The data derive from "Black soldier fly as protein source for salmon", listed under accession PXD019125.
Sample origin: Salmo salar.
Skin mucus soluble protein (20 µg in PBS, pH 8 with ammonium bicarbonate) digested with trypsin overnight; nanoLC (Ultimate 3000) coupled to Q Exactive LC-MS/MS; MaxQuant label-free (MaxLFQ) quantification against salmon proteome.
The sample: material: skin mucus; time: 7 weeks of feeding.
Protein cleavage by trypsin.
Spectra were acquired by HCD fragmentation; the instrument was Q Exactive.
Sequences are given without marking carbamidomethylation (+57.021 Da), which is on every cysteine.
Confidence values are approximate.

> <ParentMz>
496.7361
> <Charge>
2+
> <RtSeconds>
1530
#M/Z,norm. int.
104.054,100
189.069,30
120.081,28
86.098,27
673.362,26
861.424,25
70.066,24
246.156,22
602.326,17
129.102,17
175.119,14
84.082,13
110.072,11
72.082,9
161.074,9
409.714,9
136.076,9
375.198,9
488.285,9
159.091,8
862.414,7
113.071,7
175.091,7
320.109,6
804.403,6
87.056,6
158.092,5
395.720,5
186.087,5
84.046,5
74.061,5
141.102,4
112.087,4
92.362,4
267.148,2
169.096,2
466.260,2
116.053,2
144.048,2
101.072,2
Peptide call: MGMANLEAR - secure
Molecular formula: C39H69N13O13S2; Theoretical neutral mass: 991.4579 Da; Mass error: -0.3 ppm; Share of listed intensity explained: 64%; Cleavages seen: 8 of 8; Precursor neutral mass: 991.458 Da
Matched peaks: 104.054 imm. M, 189.069 b(2), 86.098 imm. L/I, 673.362 y(6), 861.424 y(8), 246.156 y(2), 602.326 y(5), 175.119 y(1), 161.074 a(2), 375.198 y(3), 488.285 y(4), 320.109 b(3), 804.403 y(7), 87.056 imm. N, 158.092 y(1)-NH3, 186.087 internal AN, 84.046 imm. E-H2O, 112.087 imm. R-NH3